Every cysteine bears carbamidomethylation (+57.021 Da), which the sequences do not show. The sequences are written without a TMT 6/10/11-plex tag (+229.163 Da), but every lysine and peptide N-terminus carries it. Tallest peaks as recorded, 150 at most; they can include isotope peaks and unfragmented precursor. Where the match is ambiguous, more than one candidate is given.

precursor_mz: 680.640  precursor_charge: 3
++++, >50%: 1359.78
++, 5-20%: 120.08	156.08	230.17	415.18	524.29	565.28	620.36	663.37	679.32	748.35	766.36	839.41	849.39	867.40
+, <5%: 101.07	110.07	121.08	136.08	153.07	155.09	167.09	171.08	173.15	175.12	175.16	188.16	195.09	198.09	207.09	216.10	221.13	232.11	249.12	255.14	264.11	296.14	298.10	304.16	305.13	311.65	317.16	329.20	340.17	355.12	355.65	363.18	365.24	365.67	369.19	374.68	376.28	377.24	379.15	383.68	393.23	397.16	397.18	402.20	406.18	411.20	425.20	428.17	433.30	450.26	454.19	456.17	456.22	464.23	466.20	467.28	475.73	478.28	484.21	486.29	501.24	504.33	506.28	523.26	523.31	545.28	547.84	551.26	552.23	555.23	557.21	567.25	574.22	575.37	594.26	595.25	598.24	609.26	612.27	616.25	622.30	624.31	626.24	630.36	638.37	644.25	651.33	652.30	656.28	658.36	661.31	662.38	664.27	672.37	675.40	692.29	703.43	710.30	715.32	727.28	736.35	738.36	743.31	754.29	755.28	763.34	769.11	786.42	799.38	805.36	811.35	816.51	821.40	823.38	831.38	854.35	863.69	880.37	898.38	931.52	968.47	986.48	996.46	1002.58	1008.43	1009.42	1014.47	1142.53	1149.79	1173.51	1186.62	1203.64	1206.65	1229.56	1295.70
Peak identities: y1 (156.08), y2 (255.14), y3 (415.18), y4 (552.23), y5 (609.26), y5²⁺ (305.13), y6 (710.30), y6²⁺ (355.65), y7 (811.35), y7²⁺ (406.18), y8 (898.38), y10 (1173.51), b1 (393.23), b2 (450.26), b3 (565.28), b4 (622.30), b6 (766.36), b7 (867.40), b8 (1014.47), b9 (1142.53), b10 (1229.56), y3-H2O (397.16), y6-H2O (692.29), y8-H2O (880.37), y9-H2O (1008.43), y9-NH3 (1009.42), b5-H2O (661.31), b6-H2O (748.35), b7-H2O (849.39), b8-H2O (996.46), a1 (365.24), a6 (738.36), a7 (839.41), a8 (986.48), internal TGH (296.14), internal GHC (355.12), internal TTGH (397.18), internal GHCV (454.19), internal TGHC (456.17), imm Q (101.07), imm H (110.07), imm F (120.08), imm Y (136.08), intact tag (230.17), imm F isotope (121.08)
Assignment: YGDGGSTFQSTTGHCVH
Certainty: firm
Mods: only the fixed ones; Elemental formula: C83[13C]4H127N24[15N]O30S; Calculated mass: 2038.9006 Da; Share of listed intensity explained: 41%; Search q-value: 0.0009; Protein: Heterogeneous nuclear ribonucleoprotein H (Hnrnph1, O35737); Protein positions: 276-292; Organism: Mus musculus; Precursor neutral mass: 2038.898 Da; Order not fixed by the main ion series: G5-S6

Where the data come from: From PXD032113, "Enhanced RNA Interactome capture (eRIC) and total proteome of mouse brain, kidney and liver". Organism(s): Mus musculus. Sample details: strain: C57BL/6J; genotype: wild type. The digestion used trypsin. Recorded on Orbitrap Fusion Lumos.